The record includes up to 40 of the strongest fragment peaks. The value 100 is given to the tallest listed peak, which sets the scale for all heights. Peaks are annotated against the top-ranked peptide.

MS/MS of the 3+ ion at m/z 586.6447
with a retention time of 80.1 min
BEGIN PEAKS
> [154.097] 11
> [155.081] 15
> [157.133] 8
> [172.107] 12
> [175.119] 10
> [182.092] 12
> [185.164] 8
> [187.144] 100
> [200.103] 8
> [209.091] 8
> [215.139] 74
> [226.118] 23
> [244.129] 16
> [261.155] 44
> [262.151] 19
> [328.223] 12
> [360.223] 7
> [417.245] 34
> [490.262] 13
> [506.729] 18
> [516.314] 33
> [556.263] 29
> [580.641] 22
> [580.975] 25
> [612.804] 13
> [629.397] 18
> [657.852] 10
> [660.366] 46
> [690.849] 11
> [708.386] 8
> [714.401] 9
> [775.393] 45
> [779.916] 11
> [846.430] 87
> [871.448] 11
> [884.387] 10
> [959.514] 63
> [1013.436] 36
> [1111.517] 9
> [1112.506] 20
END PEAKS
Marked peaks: {"261.155": "y2", "360.223": "y3", "417.245": "y4", "516.314": "y5", "629.397": "y6", "657.852": "y12^2", "714.401": "y13^2", "779.916": "y14^2", "200.103": "b2", "244.129": "y2-NH3", "182.092": "b2-H2O", "884.387": "b8-NH3", "1013.436": "b9-NH3", "506.729": "b9-H2O^2", "1111.517": "b10-H2O", "1112.506": "b10-NH3", "556.263": "b10-H2O^2", "612.804": "b11-H2O^2", "690.849": "b13-H2O^2", "172.107": "a2", "580.641": "p-H2O^3", "580.975": "p-NH3^3"}
Candidate peptides:
1. QAMIDRGEEVIVGVNK [99%]
Modifications: none
Chemical formula: C74H128N22O25S
Precursor mass error: -1.1 ppm
Backbone bonds with an ion: 8 of 15
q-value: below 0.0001
Source protein: Methylmalonyl-CoA mutase (SPO1105, Q5LUE9)
Residues: 441-456
Precursor neutral mass: 1756.912 Da
Order not fixed by the main ion series: Q1-A2, D5-V10, N15-K16

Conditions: The study covers Alteromonas macleodii and Ruegeria pomeroyi DSS-3. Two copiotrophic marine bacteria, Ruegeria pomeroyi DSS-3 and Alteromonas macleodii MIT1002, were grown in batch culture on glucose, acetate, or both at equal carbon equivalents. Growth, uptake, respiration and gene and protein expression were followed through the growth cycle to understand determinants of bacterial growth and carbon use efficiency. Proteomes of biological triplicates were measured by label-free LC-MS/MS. Conditions of this sample: strain: DSS-3; material: cells; medium: acetate. The protein sample was treated with trypsin for digestion. The mass spectrometer used for acquisition was Orbitrap Fusion.